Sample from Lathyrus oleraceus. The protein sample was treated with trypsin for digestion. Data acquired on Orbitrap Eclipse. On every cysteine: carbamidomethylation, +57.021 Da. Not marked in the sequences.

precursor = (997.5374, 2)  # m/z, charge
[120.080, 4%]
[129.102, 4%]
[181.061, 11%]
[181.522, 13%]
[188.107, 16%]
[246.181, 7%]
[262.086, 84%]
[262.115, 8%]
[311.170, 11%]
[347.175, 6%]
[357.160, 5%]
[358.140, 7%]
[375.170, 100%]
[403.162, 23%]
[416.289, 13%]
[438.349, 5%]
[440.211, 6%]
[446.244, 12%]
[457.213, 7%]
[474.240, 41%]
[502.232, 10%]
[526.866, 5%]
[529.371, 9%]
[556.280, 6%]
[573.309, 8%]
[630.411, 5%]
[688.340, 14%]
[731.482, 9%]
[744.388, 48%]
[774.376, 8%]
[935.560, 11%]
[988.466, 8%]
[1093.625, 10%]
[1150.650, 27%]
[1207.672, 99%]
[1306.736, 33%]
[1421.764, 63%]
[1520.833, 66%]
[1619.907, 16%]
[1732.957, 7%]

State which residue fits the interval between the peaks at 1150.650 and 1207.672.
Taking the difference yields 57.022, in agreement with glycine (G), residue mass 57.021.

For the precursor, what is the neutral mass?
With 1.00728 as the proton mass, (m/z − 1.00728) × 2 = 1993.060 Da.

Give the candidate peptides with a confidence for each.
NM[Oxidation]LVVDVGGGTGFTTLGIVK 0.99

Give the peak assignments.
y2 = 246.18; y4 = 416.29; y5 = 529.37; y6 = 630.41; y9 = 935.56; y11 = 1093.63; y12 = 1150.65; y13 = 1207.67; y14 = 1306.74; y15 = 1421.76; y16 = 1520.83; y17 = 1619.91; y18 = 1732.96; b2 = 262.09; b3 = 375.17; b4 = 474.24; b5 = 573.31; b6 = 688.34; y1-H2O = 129.10; b3-CH4SO = 311.17; b3-H2O = 357.16; b3-NH3 = 358.14; b4-NH3 = 457.21; b5-NH3 = 556.28; a3 = 347.18; a4 = 446.24; imm(F) = 120.08